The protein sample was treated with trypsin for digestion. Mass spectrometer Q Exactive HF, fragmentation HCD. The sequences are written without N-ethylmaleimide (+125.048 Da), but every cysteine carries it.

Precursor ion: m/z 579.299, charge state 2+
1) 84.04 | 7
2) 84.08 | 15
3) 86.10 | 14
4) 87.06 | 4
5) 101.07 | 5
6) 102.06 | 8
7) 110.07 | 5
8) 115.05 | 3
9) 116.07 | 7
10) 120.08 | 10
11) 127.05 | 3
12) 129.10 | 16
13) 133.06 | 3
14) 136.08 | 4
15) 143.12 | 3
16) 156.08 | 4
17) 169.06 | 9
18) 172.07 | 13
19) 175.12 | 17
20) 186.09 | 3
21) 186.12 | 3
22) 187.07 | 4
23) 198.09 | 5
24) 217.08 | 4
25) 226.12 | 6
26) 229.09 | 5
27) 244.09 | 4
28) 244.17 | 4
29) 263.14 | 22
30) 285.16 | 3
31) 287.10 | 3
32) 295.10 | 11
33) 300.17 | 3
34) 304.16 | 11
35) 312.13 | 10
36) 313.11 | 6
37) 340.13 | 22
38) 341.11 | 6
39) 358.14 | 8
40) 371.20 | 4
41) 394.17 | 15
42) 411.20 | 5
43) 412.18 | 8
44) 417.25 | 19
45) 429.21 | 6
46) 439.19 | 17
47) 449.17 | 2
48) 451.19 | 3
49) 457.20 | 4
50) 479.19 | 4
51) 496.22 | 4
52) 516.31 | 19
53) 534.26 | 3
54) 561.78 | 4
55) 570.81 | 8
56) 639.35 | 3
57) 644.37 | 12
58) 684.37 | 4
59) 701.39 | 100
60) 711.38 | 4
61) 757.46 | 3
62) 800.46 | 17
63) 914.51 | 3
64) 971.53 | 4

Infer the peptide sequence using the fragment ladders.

Since the precursor at m/z 579.299 has charge 2+, its neutral mass is 1156.583 Da.

y ions read from the C-terminal end; the starting point is water plus a proton (19.018):
y1 175.12: +156.10 = R
y2 304.16: +129.04 = E
y3 417.25: +113.09 = L/I
y4 516.31: +99.06 = V
y5 644.37: +128.06 = Q
y6 701.39: +57.02 = G
y7 800.46: +99.07 = V
y8 914.51: +114.05 = N
y9 971.53: +57.02 = G
Beyond the last y ion, up to the whole peptide (MH+): 186.06 = maybe W, or A + D, or E + G; order not shown

Take a proton (1.007) as the start and read the b series from the N-terminus:
b(n) 187.07: +186.06 = maybe W, or A + D, or E + G; order not shown
b(n) 244.09: +57.02 = G
b(n) 358.14: +114.05 = N
b(n) 457.20: +99.06 = V

Reading, N- to C-terminus: [gap 186.06]GNVGQVLER (unresolved stretches are given as masses). L is written for L/I.

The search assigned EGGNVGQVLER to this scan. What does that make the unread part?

186.06 Da is EG, whose residues add up to 186.064.
Whole peptide: calculated 1156.584 Da, measured 1156.583.

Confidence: 99%
Annotated peaks: E-H2O immonium = 84.04, L/I immonium = 86.10, N immonium = 87.06, Q immonium = 101.07, a1 = 102.06, internal-GG = 115.05, b2-H2O = 169.06, internal-GN = 172.07, y1 = 175.12, internal-GQ = 186.09, b2 = 187.07, internal-GGN = 229.09, b3 = 244.09, internal-VGQ = 285.16, y2 = 304.16, b4-H2O = 340.13, b4-NH3 = 341.11, b4 = 358.14, y3 = 417.25, a5 = 429.21, b5-H2O = 439.19, b5 = 457.20, b6-H2O = 496.22, y4 = 516.31, y5 = 644.37, y6-NH3 = 684.37, y6 = 701.39, y7 = 800.46, y8 = 914.51, y9 = 971.53